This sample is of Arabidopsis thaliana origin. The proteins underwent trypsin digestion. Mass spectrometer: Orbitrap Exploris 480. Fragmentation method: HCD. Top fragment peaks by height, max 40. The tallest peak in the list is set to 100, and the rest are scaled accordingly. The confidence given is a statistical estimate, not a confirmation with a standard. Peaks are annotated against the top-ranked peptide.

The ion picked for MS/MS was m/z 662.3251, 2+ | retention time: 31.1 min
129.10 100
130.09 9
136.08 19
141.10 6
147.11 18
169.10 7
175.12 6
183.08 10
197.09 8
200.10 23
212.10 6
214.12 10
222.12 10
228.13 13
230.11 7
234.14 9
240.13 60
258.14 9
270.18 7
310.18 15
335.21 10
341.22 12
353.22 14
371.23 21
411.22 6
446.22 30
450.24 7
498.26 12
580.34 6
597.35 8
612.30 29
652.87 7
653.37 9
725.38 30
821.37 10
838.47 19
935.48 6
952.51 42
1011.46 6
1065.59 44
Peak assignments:
- y1, 147.11
- y2, 234.14
- y4, 446.22
- y9, 1011.46
- b2, 200.10
- y1-H2O, 129.10
- y1-NH3, 130.09
- b2-NH3, 183.08
- Imm-Y, 136.08
First choice: AQISSDYIPDSK [0.90]
Mods: none; Elemental formula: C57H90N14O22; Mass error: +0.2 ppm; Bond coverage: 5 of 11; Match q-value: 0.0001; Measured neutral mass: 1322.636 Da; Residues whose order the peaks leave open: A1-Q2, S4-I8, P9-D10
Looks chimeric with: EKLNLINSTYK [z=2] - b2 258.14, y2 310.18, b3 371.23, y3 411.22, y4 498.26, y5 612.30, y6 725.38, y7 838.47, y8 952.51, y9 1065.59